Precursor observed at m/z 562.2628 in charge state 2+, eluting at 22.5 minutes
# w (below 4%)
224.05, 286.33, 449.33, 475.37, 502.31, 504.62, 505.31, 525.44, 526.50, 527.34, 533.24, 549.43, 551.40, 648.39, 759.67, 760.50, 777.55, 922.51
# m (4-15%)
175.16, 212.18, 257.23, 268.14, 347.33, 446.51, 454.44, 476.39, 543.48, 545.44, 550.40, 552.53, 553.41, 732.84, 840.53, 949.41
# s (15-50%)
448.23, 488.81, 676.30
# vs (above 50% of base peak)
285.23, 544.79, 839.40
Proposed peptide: FHYISEGDR, 99%
Bonds covered: 6 of 8
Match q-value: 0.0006
Residues whose order the peaks leave open: I4-S5, G7-D8
Matched peaks:
175.16	y(1)
257.23	a(2)
268.14	b(2)-NH3
285.23	b(2)
347.33	y(3)
448.23	b(3)
449.33	b(3) isotope
476.39	y(4)
488.81	y(8)++
553.41	parent-H2O++
648.39	b(5)
676.30	y(6)
839.40	y(7)
840.53	y(7) isotope
949.41	b(8)

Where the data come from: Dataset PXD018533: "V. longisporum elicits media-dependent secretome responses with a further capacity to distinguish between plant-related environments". The material is from Verticillium longisporum. Conditions of this sample: strain: Vl43; material: culture supernatant (exoproteome); medium: simulated xylem medium; time: 4 days in test medium after 4 days pre-culture. Proteolytic enzyme: trypsin. MS instrument: LTQ Orbitrap Velos | fragmentation: CID. Fragment m/z values are accurate only to about 0.5.